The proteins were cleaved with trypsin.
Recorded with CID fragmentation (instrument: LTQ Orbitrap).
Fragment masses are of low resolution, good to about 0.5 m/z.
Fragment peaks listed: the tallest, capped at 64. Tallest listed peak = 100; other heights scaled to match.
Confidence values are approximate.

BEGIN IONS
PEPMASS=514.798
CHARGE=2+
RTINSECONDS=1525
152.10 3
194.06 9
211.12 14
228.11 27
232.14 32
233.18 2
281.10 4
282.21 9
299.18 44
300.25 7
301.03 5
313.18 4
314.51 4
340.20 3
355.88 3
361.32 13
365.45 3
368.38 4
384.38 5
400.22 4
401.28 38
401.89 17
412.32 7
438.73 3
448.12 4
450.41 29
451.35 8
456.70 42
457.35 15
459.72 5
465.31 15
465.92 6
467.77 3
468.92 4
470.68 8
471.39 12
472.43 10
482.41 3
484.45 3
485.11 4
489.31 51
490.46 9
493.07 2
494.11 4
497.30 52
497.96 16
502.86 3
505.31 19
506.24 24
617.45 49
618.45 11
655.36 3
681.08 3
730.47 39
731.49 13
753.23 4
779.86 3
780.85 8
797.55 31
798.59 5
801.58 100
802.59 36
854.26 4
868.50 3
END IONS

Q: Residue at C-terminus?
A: Arginine (R).

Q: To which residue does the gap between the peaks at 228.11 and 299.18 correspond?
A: The spacing of 71.07 matches alanine (A), whose residue mass is 71.04.

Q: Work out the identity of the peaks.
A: y2 232.14 | y3 361.32 | y4 489.31 | y5 617.45 | y6 730.47 | y7 801.58 | y7^2 401.28 | y8^2 465.31 | b2 228.11 | b3 299.18 | b4 412.32 | b7 797.55 | y4-H2O 471.39 | b2-NH3 211.12 | b3-H2O 281.10 | b3-NH3 282.21 | y4 iso1 490.46 | y5 iso1 618.45 | y6 iso1 731.49 | b7 iso1 798.59 | y7 iso1 802.59

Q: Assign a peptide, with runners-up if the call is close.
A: VQALKQEGR (near certain, 99%)

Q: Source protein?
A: Probable periplasmic serine endoprotease DegP-like (GFL91_16665, A0A8I2KJC8, Rhizobium leguminosarum), residues 541 to 549 (shared; other genes: 1).

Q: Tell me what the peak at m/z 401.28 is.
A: It is y7^2 at m/z 401.28: the last 7 residues (ALKQEGR), charge 2+.

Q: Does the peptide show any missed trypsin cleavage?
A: 1 missed, following K5.